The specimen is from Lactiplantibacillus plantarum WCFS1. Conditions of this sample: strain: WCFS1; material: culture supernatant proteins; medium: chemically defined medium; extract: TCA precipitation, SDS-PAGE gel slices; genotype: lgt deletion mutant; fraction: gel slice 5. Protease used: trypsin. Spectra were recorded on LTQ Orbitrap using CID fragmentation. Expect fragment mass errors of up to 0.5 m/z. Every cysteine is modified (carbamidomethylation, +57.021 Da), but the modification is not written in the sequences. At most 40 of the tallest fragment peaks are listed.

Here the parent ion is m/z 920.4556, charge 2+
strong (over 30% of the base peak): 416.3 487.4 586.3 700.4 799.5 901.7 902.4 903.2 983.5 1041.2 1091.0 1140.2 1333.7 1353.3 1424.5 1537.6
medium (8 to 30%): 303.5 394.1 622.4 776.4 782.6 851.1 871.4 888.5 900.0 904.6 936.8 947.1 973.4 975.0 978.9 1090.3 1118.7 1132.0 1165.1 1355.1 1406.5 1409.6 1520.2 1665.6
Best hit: DYDIDQYQVNVAIQR
Conf.: 99%
Molecular formula: C80H122N22O28 | Precursor error: +9.1 ppm | Bonds covered: 10 of 14 | Protein match: Hypothetical membrane protein, DUF2207 family (lp_2914, F9US02) | Residues: 32-46 | Species: Lactiplantibacillus plantarum | Residues the ladder does not order: D1-D3, Q6-Q8
Annotation:
416.3	y3+ +IQR
487.4	y4+ +A
586.3	y5+ +V
700.4	y6+ +N
799.5	y7+ +V
1333.7	y11+
394.1	b3+ +DYD
622.4	b5+ +ID
1041.2	b8+ +QYQ
1140.2	b9+ +V
1424.5	b12+ +NVA
1537.6	b13+ +I
1665.6	b14+ +Q
782.6	y7-NH3+
1406.5	b12-H2O+